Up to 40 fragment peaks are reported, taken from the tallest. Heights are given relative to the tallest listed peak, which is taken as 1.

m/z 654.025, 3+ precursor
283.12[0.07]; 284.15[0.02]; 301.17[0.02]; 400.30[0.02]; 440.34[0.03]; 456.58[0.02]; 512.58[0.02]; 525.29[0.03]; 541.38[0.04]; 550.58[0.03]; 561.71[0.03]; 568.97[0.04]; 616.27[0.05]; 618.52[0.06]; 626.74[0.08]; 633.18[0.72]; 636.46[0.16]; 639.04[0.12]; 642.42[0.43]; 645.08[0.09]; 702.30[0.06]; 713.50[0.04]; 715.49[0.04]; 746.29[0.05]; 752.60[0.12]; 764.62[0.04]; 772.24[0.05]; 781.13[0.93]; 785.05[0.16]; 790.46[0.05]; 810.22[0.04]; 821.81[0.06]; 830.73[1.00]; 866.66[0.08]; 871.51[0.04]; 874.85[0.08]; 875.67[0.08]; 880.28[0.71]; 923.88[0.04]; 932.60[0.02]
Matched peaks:
* 752.60 = y_14++
* 781.13 = y_15++ +G
* 830.73 = y_16++ +V
* 880.28 = y_17++ +V
* 301.17 = b_3 +[Carbamidomethyl]-GSV
* 400.30 = b_4 +V
* 636.46 = b_13++
* 642.42 = y_12-H2O++
* 283.12 = b_3-H2O
ID: [Carbamidomethyl]-GSVVGTTLVAETVKDLEGK - likely

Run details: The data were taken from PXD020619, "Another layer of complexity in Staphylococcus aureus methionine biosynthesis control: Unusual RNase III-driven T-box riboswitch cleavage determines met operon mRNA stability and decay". The sample material stems from Staphylococcus aureus subsp. aureus str. Newman. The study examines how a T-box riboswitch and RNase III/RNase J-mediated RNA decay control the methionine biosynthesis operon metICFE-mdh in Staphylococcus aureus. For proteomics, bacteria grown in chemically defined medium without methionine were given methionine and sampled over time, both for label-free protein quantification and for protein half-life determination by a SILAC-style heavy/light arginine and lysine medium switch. The sample: strain: Newman; material: cells; medium: chemically defined medium without methionine; treatment: methionine addition after methionine deprivation; dose: 10 mM methionine. The protease here was trypsin. MS2 resolution: low (0.5 m/z tolerance).